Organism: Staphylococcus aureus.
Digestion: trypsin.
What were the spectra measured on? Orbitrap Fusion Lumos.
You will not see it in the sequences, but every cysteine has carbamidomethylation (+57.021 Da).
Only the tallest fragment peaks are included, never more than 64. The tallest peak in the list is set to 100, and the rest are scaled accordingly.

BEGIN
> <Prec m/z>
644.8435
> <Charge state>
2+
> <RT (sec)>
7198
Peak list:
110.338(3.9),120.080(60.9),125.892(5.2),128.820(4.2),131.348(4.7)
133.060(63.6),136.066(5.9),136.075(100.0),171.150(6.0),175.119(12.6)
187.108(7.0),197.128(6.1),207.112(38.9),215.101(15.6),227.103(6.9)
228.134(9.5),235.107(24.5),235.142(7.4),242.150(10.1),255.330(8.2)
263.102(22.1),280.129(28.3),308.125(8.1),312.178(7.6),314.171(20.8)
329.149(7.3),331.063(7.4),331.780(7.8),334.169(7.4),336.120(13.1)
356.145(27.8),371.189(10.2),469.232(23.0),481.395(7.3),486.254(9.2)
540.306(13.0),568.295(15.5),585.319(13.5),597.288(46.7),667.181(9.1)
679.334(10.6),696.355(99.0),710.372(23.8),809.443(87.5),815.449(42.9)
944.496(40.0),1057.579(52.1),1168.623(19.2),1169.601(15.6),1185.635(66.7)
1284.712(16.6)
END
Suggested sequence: VPEELQIISFN (0.99)
Modifications: none | Calculated mass: 1287.6711 Da | Intensity explained: 46% | Protein: Catabolite control protein A (ccpA, P67655) | Observed mass: 1287.672 Da | Order not shown by the fragments: V1-P2, E3-L5, I8-S9
Peak annotations: [(120.080, "immonium F"), (133.060, "y1"), (197.128, "b2"), (263.102, "y2-NH3"), (280.129, "y2"), (356.145, "int PEE"), (371.189, "int ELQ"), (469.232, "int PEEL"), (540.306, "a5"), (568.295, "b5"), (597.288, "int PEELQ"), (679.334, "b6-NH3"), (696.355, "b6"), (710.372, "int PEELQI"), (809.443, "b7")]